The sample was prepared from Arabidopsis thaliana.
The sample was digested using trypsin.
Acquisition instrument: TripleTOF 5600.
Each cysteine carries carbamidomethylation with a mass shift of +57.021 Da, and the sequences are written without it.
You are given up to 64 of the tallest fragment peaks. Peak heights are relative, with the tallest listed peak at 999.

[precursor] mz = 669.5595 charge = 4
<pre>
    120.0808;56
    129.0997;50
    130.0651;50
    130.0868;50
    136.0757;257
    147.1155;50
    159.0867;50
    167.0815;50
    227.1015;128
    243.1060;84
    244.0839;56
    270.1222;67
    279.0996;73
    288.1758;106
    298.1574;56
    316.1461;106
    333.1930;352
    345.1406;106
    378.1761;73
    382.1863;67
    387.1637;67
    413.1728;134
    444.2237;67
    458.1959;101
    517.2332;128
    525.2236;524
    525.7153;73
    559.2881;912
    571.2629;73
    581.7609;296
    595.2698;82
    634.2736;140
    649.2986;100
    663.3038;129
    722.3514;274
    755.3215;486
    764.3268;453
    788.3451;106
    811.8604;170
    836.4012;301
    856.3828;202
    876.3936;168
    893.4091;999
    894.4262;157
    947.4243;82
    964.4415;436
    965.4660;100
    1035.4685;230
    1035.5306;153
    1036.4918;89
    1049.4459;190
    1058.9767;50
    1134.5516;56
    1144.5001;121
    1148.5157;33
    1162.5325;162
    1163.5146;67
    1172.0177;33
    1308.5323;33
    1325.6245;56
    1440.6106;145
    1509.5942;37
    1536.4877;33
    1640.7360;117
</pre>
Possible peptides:
1. GTNHSHATQDLYDSIAAGNYPEWK: 99%
Calculated monoisotopic mass: 2674.2048 Da; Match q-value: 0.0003; Neutral mass: 2674.209 Da; Cleavage: one end was not made by the enzyme; Order not shown by the fragments: G1-H6, A7-D10, P21-E22
Fragment annotation: y1-17 = 130.0868, Imm-Y = 136.0757, y1 = 147.1155, internal PE = 227.1015, internal YD = 279.0996, y2 = 333.1930, internal TQD = 345.1406, y3-18 = 444.2237, b10^2+ = 525.2236, y4 = 559.2881, b16^3+ = 571.2629, b11^2+ = 581.7609, b6 = 634.2736, b12^2+ = 663.3038, y5 = 722.3514, b14-18^2+ = 755.3215, b14^2+ = 764.3268, b8-18 = 788.3451, b15-18^2+ = 811.8604, y6 = 836.4012, b16^2+ = 856.3828, y7-17 = 876.3936, y7 = 893.4091, y8-17 = 947.4243, y8 = 964.4415, b10 = 1049.4459, b20^2+ = 1058.9767, b11-18 = 1144.5001, b11 = 1162.5325, b22-17^2+ = 1163.5146, b22^2+ = 1172.0177, b13 = 1440.6106, b15 = 1640.7360